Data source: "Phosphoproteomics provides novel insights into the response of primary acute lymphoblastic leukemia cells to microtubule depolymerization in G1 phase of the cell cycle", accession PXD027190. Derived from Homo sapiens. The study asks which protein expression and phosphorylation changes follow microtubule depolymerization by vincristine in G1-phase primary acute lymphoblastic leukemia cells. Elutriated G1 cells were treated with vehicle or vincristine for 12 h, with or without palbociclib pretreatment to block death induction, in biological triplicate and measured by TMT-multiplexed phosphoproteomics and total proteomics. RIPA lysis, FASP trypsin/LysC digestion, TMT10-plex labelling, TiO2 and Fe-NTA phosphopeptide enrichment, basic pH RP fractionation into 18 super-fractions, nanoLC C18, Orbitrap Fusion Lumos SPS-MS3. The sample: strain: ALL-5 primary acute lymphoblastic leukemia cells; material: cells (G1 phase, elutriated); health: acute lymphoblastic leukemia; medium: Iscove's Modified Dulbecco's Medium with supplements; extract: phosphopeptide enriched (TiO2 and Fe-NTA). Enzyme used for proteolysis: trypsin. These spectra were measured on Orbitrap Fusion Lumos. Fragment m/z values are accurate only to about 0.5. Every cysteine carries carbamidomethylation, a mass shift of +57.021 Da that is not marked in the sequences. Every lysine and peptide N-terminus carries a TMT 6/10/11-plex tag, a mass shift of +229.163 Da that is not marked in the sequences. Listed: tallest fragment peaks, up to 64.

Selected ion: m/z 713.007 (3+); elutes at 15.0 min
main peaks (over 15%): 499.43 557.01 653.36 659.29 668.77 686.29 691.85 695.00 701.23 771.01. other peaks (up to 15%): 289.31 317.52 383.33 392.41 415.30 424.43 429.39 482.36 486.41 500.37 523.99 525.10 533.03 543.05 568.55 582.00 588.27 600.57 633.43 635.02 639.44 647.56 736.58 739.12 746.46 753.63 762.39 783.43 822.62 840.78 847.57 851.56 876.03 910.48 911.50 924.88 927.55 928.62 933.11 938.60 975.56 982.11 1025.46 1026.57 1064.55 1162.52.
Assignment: AGAGM(ox)ITQHSSNAS(ph)PINR
P(correct): 99%
Other contenders: nothing close
Modified residues: oxidation on M5 and phosphorylation on S14
Share of listed intensity explained: 50%
Organism: Homo sapiens
Neutral mass: 2135.999 Da
Order taken from the database: A1-A3, S11-N12, P15-I16
Identified fragments:
y2+ 289.31
b3+ 429.39
b4+ 486.41
y4+ 499.43
y4+ M+1 500.37
y10-H3PO4++ 533.03
b9++ 557.01
y5-H3PO4+ 568.55
y10++ 582.00
b10++ 600.57
b5+ 633.43
b11-H2O++ 635.02
y6-H3PO4+ 639.44
y12-H3PO4++ 647.56
b12-H2O++ 691.85
b12++ 701.23
b13++ 736.58
b6+ 746.46
b14-H3PO4++ 771.01
b7+ 847.57
b16-H3PO4++ 876.03
y9-H3PO4+ 927.55
y9-H3PO4+ M+1 928.62
b17-H3PO4++ 933.11
y8+ 938.60
b8+ 975.56
b17++ 982.11
y9+ 1025.46
y9+ M+1 1026.57
y10-H3PO4+ 1064.55
y10+ 1162.52